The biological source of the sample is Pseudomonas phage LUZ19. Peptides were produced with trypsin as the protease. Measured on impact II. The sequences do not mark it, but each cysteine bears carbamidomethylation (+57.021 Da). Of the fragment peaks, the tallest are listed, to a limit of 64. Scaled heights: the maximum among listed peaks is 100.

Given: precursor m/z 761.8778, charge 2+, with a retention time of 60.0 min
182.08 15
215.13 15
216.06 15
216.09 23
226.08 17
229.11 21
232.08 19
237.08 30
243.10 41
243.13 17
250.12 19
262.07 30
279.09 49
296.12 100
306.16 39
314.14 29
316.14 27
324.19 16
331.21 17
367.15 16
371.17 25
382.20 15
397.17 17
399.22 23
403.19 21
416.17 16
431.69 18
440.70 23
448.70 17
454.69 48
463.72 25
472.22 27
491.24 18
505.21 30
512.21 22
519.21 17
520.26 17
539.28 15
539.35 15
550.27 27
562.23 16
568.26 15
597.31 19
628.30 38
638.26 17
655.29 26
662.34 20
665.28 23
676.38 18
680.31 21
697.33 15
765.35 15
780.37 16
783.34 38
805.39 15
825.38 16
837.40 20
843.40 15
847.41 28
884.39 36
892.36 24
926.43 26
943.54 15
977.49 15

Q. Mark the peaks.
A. 226.08 -> b2-NH3 | 243.10 -> b2 | 279.09 -> y2-NH3 | 296.12 -> y2 | 314.14 -> b3 | 371.17 -> b4 | 472.22 -> b5 | 512.21 -> b6-NH3 | 628.30 -> b7 | 662.34 -> y6-H2O | 697.33 -> b8-H2O | 825.38 -> b9-H2O | 843.40 -> b9 | 926.43 -> b10-H2O | 977.49 -> y9-NH3

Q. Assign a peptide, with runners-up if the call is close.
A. NQAGTGVSQTLGINY
Confidence: very strong, 99%

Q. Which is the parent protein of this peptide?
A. Uncharacterized protein gp29 (gp29, A9J7B2), residues 77 to 91.

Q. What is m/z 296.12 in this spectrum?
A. The peak at m/z 296.12 comes from y2, that is, the last 2 residues (NY), charge 1+.